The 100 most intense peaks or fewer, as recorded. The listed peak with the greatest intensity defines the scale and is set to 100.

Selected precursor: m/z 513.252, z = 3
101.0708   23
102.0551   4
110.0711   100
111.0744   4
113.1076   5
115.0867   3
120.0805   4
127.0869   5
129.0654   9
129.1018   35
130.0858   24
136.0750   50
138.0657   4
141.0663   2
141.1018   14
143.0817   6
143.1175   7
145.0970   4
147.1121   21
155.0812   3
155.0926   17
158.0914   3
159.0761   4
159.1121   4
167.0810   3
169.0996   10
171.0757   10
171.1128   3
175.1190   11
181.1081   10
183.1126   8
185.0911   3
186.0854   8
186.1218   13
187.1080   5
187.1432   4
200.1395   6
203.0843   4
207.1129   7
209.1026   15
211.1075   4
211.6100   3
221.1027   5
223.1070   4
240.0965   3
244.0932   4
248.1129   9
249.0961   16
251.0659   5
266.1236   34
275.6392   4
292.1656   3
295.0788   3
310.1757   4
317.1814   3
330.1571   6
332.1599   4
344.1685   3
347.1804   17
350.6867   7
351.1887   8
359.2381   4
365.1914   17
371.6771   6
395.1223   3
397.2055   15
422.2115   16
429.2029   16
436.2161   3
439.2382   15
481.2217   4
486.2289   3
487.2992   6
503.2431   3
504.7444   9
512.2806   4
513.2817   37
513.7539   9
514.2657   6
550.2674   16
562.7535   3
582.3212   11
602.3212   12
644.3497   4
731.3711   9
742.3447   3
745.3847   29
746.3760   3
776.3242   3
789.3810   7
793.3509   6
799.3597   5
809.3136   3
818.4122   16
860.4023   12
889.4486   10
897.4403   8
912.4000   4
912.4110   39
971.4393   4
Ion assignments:
* 147.1121 = y1
* 310.1757 = y2
* 397.2055 = y3
* 582.3212 = y4
* 745.3847 = y5
* 860.4023 = y6
* 266.1236 = b2
* 365.1914 = b3
* 422.2115 = b4
* 550.2674 = b5
* 275.6392 = b5²⁺
* 793.3509 = b7
* 129.1018 = y1-H2O
* 130.0858 = y1-NH3
* 292.1656 = y2-H2O
* 971.4393 = y7-NH3
* 486.2289 = y7-NH3²⁺
* 248.1129 = b2-H2O
* 249.0961 = b2-NH3
* 347.1804 = b3-H2O
* 776.3242 = b7-NH3
* 562.7535 = b9-NH3²⁺
* 158.0914 = internal GQ-CO
* 186.0854 = internal GQ
* 244.0932 = internal QD
* 436.2161 = internal YK(+57.02)S
* 101.0708 = imm. Q
* 110.0711 = imm. H
* 136.0750 = imm. Y
* 111.0744 = imm. H 13C
Sequence: HQVGQQDYK(+57.02)SYK
Match probability: 90%
Close rivals: nothing close
Mods: carbamidomethylation on K9 | Neutral mass: 1536.734 Da | Residues whose order the peaks leave open: H1-Q2

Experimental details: Cleaved with trypsin. Measured on Q Exactive. Processing: isotope clusters collapsed and converted to charge 1; other peaks left as measured.